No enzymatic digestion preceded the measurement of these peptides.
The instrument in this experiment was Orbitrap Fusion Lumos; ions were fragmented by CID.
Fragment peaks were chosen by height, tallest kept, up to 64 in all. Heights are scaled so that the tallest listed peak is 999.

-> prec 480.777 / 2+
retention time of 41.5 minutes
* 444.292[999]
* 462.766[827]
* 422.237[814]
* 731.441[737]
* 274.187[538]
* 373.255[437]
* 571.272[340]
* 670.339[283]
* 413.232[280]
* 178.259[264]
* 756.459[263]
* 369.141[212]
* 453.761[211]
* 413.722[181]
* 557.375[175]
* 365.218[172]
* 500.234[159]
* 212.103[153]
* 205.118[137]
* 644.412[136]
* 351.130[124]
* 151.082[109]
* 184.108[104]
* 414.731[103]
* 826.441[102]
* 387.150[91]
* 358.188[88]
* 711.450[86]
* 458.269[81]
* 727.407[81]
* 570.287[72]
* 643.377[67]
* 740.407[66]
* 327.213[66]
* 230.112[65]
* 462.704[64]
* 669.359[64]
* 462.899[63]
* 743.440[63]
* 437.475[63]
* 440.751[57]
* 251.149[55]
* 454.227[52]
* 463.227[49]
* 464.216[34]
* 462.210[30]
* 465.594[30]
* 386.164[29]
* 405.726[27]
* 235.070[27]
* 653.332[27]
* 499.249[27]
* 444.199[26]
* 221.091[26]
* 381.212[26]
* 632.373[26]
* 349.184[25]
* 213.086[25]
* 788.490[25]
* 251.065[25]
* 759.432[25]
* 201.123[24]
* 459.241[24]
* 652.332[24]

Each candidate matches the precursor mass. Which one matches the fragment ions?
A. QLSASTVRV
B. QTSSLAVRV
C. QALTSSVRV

B, i.e. QTSSLAVRV. Matching the b and y ions to the spectrum gives 4 for A, 8 for B and 3 for C.

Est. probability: 0.99
Peak annotations: SL internal (201.123), b2-H2O (212.103), b2-NH3 (213.086), b2 (230.112), y2 (274.187), AVR internal (327.213), y3 (373.255), b4-H2O (386.164), b4-NH3 (387.150), b8-H2O^2+ (413.232), b8-NH3^2+ (413.722), b8^2+ (422.237), y4 (444.292), b5-H2O (499.249), b5-NH3 (500.234), y5 (557.375), b6-H2O (570.287), b6-NH3 (571.272), y6 (644.412), b7-H2O (669.359), b7-NH3 (670.339), y7 (731.441), b8-NH3 (826.441)